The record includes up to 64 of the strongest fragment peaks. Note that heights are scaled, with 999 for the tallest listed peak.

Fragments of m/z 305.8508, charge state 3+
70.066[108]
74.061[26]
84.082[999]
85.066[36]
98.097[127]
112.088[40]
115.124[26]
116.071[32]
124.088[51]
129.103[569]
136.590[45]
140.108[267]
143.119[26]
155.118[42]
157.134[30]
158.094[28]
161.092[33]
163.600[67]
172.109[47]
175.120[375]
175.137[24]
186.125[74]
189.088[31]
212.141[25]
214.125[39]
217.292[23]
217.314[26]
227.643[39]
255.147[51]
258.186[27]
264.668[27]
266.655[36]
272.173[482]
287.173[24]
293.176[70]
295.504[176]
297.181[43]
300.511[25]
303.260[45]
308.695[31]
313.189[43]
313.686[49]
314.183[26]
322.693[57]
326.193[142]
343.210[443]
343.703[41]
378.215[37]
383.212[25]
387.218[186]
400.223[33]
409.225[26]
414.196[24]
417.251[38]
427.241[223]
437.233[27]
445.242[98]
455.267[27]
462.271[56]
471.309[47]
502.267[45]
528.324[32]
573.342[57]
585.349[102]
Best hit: VSRGKGSPK
Match probability: 80%
Other possibilities: none close
Peak labels:
70.066[108] <immonium P>
74.061[26] <y1 2+>
84.082[999] <immonium K-NH3>
85.066[36] <unassigned>
98.097[127] <unassigned>
112.088[40] <immonium R-NH3>
115.124[26] <unassigned>
116.071[32] <unassigned>
124.088[51] <unassigned>
129.103[569] <y1-H2O>
136.590[45] <unassigned>
140.108[267] <unassigned>
143.119[26] <unassigned>
155.118[42] <unassigned>
157.134[30] <unassigned>
158.094[28] <unassigned>
161.092[33] <unassigned>
163.600[67] <unassigned>
172.109[47] <b3 2+>
175.120[375] <unassigned>
175.137[24] <unassigned>
186.125[74] <unassigned>
189.088[31] <unassigned>
212.141[25] <unassigned>
214.125[39] <unassigned>
217.292[23] <unassigned>
217.314[26] <unassigned>
227.643[39] <unassigned>
255.147[51] <unassigned>
258.186[27] <unassigned>
264.668[27] <b5 2+>
266.655[36] <unassigned>
272.173[482] <unassigned>
287.173[24] <y6 2+>
293.176[70] <b6 2+>
295.504[176] <unassigned>
297.181[43] <unassigned>
300.511[25] <unassigned>
303.260[45] <unassigned>
308.695[31] <unassigned>
313.189[43] <y3-H2O>
313.686[49] <unassigned>
314.183[26] <unassigned>
322.693[57] <unassigned>
326.193[142] <unassigned>
343.210[443] <b3>
343.703[41] <unassigned>
378.215[37] <unassigned>
383.212[25] <unassigned>
387.218[186] <unassigned>
400.223[33] <b4>
409.225[26] <unassigned>
414.196[24] <unassigned>
417.251[38] <unassigned>
427.241[223] <unassigned>
437.233[27] <unassigned>
445.242[98] <unassigned>
455.267[27] <unassigned>
462.271[56] <unassigned>
471.309[47] <unassigned>
502.267[45] <unassigned>
528.324[32] <b5>
573.342[57] <y6>
585.349[102] <b6>

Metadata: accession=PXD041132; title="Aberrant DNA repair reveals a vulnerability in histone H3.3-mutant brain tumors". The biological source of the sample is Homo sapiens. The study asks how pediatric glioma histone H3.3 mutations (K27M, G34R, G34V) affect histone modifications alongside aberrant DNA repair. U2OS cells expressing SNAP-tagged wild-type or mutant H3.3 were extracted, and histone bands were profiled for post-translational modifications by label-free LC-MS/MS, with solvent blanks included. Digestion was done with trypsin. Fragment spectra were generated by HCD and measured on Q Exactive HF.